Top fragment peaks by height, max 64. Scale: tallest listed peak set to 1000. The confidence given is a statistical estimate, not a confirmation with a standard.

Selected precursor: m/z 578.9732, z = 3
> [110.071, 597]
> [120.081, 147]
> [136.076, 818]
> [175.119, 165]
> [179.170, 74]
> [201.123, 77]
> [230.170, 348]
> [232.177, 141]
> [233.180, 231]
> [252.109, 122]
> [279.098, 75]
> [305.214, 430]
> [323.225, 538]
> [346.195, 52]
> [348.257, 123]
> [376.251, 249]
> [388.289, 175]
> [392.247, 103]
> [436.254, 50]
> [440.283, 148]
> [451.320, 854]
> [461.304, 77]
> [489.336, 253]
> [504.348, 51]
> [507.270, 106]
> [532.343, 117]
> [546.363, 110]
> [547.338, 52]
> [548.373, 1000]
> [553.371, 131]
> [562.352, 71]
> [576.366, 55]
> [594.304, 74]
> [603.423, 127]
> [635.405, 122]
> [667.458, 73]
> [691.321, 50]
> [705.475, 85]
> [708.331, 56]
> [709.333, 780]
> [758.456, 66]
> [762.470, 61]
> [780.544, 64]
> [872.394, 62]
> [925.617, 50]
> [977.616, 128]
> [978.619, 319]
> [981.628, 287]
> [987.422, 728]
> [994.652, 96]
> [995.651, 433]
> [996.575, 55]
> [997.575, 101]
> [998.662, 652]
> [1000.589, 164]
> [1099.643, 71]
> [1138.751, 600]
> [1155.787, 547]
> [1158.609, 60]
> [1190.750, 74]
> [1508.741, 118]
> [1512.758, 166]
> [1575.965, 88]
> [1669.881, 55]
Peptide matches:
1. (tmtpro)-SDSDYDLSPK(tmtpro): confident
PTMs: a TMTpro tag on the N-terminus and a TMTpro tag on K10
Elemental formula: C63[13C]14H121N13[15N]4O27
Monoisotopic mass: 1733.8969 Da
Error: +0.5 ppm
Matched intensity: 37%
Order taken from the database: none
Annotated peaks:
| m/z | ion |
|---|---|
| 136.076 | Y immonium |
| 305.214 | tag ion |
| 392.247 | b1 |
| 451.320 | y1 |
| 507.270 | b2 |
| 548.373 | y2 |
| 594.304 | b3 |
| 635.405 | y3 |
| 691.321 | b4-H2O |
| 709.333 | b4 |
| 872.394 | b5 |
| 987.422 | b6 |

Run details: Taxon: Rattus norvegicus. Experimental condition: material: hippocampus; time: aged (70 weeks old at start); tmt mix: ethanol gavage and water gavage rats; fraction: 16. The peptides result from digestion with trypsin. Measurements were performed with Q Exactive HF as the instrument.